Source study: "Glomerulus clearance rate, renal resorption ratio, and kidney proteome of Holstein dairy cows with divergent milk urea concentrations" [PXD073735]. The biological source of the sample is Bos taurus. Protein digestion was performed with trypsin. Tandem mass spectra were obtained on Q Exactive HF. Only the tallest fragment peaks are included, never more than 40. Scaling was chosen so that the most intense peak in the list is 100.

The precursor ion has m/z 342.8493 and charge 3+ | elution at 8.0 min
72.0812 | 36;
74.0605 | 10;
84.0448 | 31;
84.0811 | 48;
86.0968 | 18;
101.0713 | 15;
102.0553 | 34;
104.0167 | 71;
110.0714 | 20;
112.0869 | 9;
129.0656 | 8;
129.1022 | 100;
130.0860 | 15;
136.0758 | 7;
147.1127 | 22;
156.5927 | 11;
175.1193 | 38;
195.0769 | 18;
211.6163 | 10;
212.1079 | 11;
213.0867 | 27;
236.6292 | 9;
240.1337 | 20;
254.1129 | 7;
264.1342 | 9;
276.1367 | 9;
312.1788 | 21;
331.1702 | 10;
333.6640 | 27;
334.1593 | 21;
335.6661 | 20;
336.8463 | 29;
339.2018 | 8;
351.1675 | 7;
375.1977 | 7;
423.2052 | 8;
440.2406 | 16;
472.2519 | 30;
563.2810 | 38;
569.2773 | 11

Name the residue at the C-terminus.
Arginine [R].

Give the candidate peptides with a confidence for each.
EKVTEQHR
Assignment confidence: 99%

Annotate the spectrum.
- Imm-K-NH3, 84.0811
- y_1, 175.1193
- Imm-V, 72.0812
- a_1, 102.0553
- Imm-E-H2O, 84.0448
- precursor-H2O+++, 336.8463
- y_2, 312.1788
- y_5++, 335.6661
- b_2-H2O, 240.1337
- Imm-H, 110.0714
- y_3, 440.2406
- Imm-Q, 101.0713
- y_4, 569.2773
- y_3-NH3++, 212.1079
- y_2++, 156.5927
- Imm-T, 74.0605
- Imm-R-NH3, 112.0869
- y_4-H2O++, 276.1367
- y_3-NH3, 423.2052
- b_3-H2O, 339.2018

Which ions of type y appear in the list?
y1, y2, y3, y4 and y5.

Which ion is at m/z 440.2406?
The identity of the m/z 440.2406 peak is y_3: the last 3 residues (QHR), charge 1+.

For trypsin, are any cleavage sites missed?
The enzyme failed to cut after K2, giving a count of 1.

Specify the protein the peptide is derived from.
Insulin-like growth factor-binding protein 2 (IGFBP2, P13384), residues 185 to 192.